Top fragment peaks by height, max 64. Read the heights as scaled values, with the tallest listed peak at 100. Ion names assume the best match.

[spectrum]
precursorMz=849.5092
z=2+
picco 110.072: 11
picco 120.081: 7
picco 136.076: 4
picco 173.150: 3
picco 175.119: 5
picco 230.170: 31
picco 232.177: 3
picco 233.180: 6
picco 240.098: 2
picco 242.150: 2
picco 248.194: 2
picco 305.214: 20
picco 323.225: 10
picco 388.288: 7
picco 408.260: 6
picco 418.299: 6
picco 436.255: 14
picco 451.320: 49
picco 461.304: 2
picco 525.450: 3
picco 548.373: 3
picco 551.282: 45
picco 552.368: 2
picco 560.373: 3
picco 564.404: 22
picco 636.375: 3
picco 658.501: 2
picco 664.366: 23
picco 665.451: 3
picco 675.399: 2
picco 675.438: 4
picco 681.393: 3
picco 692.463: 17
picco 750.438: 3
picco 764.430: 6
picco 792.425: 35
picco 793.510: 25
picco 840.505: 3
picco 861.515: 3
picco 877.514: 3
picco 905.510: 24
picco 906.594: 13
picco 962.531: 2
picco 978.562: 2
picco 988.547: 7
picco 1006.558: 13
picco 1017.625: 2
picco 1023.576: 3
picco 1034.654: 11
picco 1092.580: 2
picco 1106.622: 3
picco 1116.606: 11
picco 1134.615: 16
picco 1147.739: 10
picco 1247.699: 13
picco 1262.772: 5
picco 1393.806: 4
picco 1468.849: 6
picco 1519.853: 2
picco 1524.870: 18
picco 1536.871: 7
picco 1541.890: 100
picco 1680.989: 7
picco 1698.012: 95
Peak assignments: int. IQ 242.150; cleaved tag 305.214; a1 408.260; b1 436.255; y1 451.320; b2 551.282; y2 564.404; a3 636.375; b3 664.366; y3-17 675.438; y3 692.463; a4 764.430; b4 792.425; y4 793.510; parent-18^2 840.505; a5 877.514; b5 905.510; y5 906.594; a6 978.562; b6-18 988.547; b6 1006.558; y6-17 1017.625; y6 1034.654; a7 1106.622; b7-18 1116.606; b7 1134.615; y7 1147.739; b8 1247.699; y8 1262.772; parent 1698.012
Putative peptide: [TMTpro]-MDIQLTQLK[TMTpro]
Chance of being right: 99%
Monoisotopic mass: 1697.0043 Da
Bonds covered: 8 of 8
From protein: Vacuolar protein sorting-associated protein 13C (VPS13C, A0A9F5N3C1)
Organism: Python bivittatus
Precursor neutral mass: 1697.004 Da
Stretches of unproven order: none

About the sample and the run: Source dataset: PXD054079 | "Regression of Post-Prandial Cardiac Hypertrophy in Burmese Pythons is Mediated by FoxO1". The sample was prepared from Python bivittatus. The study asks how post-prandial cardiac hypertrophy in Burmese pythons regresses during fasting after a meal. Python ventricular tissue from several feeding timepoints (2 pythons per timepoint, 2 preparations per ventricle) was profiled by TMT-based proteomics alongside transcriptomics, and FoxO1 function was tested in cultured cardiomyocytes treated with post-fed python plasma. Sample details: material: heart ventricle tissue; mixed: pooled feeding timepoints (TMT multiplex). Proteolysis was carried out with trypsin. Source instrument: Q Exactive HF-X. Fragment m/z values are singly charged equivalents where a charge could be assigned, and as recorded otherwise.